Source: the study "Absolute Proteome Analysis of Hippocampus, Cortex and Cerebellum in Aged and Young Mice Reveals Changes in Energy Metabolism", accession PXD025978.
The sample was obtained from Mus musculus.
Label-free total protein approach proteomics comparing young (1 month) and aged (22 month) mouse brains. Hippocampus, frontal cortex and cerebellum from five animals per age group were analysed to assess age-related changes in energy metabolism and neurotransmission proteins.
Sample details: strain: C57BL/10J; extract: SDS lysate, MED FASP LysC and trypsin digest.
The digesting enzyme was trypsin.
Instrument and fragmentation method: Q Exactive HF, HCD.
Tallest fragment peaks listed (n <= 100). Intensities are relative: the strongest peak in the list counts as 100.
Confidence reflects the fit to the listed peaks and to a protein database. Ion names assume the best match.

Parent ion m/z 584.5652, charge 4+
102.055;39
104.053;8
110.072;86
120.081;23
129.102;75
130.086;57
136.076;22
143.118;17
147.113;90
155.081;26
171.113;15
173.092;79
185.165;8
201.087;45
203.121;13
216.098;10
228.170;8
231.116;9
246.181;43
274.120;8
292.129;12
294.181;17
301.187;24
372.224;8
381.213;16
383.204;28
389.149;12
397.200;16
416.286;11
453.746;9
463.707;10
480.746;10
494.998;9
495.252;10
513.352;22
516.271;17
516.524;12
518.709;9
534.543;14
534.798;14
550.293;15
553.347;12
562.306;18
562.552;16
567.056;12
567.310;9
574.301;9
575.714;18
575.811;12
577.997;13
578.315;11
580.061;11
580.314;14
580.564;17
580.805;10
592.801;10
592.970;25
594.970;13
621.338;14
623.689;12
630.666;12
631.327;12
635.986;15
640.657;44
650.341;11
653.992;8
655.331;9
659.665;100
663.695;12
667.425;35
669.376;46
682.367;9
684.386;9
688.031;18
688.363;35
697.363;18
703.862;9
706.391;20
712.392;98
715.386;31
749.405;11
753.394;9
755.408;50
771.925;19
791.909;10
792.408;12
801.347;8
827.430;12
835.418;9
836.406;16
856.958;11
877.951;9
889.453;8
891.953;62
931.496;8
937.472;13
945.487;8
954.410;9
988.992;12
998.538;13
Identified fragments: 147.113 = y1 | 246.181 = y2 | 416.286 = y4 | 553.347 = y5 | 715.386 = y12^2 | 771.925 = y13^2 | 623.689 = y16^3 | 669.376 = y17^3 | 712.392 = y18^3 | 534.543 = y18^4 | 755.408 = y19^3 | 201.087 = b2 | 397.200 = b7^2 | 453.746 = b8^2 | 827.430 = b14^2 | 891.953 = b15^2 | 594.970 = b15^3 | 640.657 = b16^3 | 988.992 = b17^2 | 659.665 = b17^3 | 697.363 = b18^3 | 129.102 = y1-18 | 130.086 = y1-17 | 228.170 = y2-18 | 889.453 = b8-17 | 753.394 = b13-17^2 | 173.092 = a2 | 580.061 = prec-18^4 | 580.314 = prec-17^4 | 143.118 = GL-28 internal | 171.113 = GL internal | 102.055 = imm E | 104.053 = imm M | 110.072 = imm H | 136.076 = imm Y | 534.798 = y18^4 M+1 | 580.564 = prec-17^4 M+1
Candidate sequences: {"AEEHRGLLSIRYPMEHGIVK": "very high"}
PTMs: none
Precursor mass error: +2.1 ppm
Intensity explained: 59%
Backbone bonds with an ion: 12 of 19
Order not fixed by the main ion series: R5-L7, S9-M14